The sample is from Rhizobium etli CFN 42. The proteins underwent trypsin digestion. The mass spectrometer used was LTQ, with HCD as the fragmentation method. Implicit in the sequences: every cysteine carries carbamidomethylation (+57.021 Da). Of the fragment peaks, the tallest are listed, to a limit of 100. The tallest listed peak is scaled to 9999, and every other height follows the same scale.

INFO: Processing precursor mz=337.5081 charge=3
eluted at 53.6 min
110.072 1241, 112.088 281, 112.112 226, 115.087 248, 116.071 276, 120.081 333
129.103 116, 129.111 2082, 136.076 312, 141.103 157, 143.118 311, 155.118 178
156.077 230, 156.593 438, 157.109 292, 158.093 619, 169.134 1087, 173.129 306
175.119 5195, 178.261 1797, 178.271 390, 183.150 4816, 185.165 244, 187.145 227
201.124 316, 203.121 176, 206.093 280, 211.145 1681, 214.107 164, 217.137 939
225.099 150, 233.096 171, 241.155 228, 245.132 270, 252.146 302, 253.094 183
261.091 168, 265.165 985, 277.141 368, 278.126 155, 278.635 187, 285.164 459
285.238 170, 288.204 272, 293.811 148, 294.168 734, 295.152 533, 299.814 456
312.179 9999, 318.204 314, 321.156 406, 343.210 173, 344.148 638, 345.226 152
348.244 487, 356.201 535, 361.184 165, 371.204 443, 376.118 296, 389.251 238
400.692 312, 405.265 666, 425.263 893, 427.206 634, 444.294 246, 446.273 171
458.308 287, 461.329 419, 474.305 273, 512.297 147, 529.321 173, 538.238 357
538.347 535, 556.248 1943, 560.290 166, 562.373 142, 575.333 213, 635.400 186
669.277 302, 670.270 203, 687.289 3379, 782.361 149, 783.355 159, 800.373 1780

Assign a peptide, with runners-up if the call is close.
1. IPLMEDHR 99%

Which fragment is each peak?
110.07: immonium H | 112.09: immonium R-17 | 156.59: y2(2+) | 157.11: y1-18 | 158.09: y1-17 | 175.12: y1 | 183.15: a2 | 211.15: b2 | 214.11: y3(2+) | 217.14: internal LM-28 | 225.10: internal DH-28 | 233.10: internal ME-28 | 245.13: internal LM | 253.09: internal DH | 261.09: internal ME | 294.17: y2-18 | 295.15: y2-17 | 299.81: y7(3+) | 312.18: y2 | 344.15: y5(2+) | 376.12: internal MED | 400.69: y6(2+) | 427.21: y3 | 538.24: y4-18 | 556.25: y4 | 669.28: y5-18 | 687.29: y5 | 782.36: y6-18 | 800.37: y6